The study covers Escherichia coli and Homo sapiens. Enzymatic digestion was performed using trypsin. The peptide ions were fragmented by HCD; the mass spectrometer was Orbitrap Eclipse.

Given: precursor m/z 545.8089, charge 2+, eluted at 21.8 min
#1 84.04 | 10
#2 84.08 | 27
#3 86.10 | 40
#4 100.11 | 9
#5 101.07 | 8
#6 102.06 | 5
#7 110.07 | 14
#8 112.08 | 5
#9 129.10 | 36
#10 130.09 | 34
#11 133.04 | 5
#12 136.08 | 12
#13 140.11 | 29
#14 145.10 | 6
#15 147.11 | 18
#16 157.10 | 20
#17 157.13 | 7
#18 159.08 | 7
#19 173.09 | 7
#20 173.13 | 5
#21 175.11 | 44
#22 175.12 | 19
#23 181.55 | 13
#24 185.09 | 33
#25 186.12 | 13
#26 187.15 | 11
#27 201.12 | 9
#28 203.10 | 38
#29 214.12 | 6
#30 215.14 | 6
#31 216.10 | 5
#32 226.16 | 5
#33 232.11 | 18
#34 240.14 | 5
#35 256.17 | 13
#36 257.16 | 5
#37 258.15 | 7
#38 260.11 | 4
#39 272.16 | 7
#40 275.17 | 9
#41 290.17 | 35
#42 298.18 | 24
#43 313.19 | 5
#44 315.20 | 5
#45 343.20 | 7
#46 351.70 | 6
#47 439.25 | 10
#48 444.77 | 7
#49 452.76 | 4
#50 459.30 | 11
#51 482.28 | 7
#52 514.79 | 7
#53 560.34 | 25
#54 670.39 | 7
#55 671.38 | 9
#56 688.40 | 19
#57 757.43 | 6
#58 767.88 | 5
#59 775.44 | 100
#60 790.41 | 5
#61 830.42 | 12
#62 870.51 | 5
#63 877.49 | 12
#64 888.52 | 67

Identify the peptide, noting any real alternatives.
TTLSQTK[Propionyl]QK
Match probability: 0.90

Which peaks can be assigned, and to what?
[(775.44, "y6"), (888.52, "y7"), (175.11, "a2"), (86.10, "L/I immonium"), (203.10, "b2"), (129.10, "y1-H2O"), (130.09, "y1-NH3"), (185.09, "b2-H2O"), (84.08, "K-NH3 immonium"), (560.34, "y4"), (298.18, "b3-H2O"), (688.40, "y5"), (147.11, "y1"), (459.30, "y3"), (187.15, "int TL-CO"), (84.04, "Q-NH3 immonium"), (671.38, "y5-NH3"), (201.12, "int LS"), (275.17, "y2"), (101.07, "Q immonium"), (258.15, "y2-NH3"), (670.39, "y5-H2O"), (444.77, "y7²⁺"), (272.16, "y4-NH3²⁺"), (215.14, "int TL"), (757.43, "y6-H2O"), (870.51, "y7-H2O"), (257.16, "y2-H2O"), (173.13, "int LS-CO"), (216.10, "int SQ"), (313.19, "int K[Propionyl]Q")]

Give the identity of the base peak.
Identity of m/z 775.44: y6 - the last 6 residues (SQTKQK), charge 1+.